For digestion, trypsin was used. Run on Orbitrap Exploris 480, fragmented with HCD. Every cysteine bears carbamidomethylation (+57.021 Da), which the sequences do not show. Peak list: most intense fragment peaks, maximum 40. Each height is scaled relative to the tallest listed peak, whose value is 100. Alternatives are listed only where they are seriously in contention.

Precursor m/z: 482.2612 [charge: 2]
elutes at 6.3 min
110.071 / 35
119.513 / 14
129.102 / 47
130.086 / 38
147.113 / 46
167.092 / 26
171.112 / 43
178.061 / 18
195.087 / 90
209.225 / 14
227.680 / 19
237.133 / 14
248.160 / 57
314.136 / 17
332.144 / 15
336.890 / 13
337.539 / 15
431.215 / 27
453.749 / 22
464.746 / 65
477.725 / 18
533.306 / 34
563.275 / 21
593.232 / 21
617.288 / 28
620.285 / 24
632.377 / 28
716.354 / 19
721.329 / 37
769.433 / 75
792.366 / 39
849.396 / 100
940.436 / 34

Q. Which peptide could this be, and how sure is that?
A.
* GHHVWVTK (0.99)

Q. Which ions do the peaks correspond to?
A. y1 (147.113) | y2 (248.160) | y4 (533.306) | y5 (632.377) | y6 (769.433) | y7 2+ (453.749) | b2 (195.087) | b3 (332.144) | b4 (431.215) | b5 (617.288) | b6 (716.354) | y1-H2O (129.102) | y1-NH3 (130.086) | b3-H2O (314.136) | a2 (167.092) | int(HV) (237.133) | immonium H (110.071)

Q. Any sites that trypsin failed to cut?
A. None were missed.

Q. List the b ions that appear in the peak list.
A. b2, b3, b4, b5 and b6.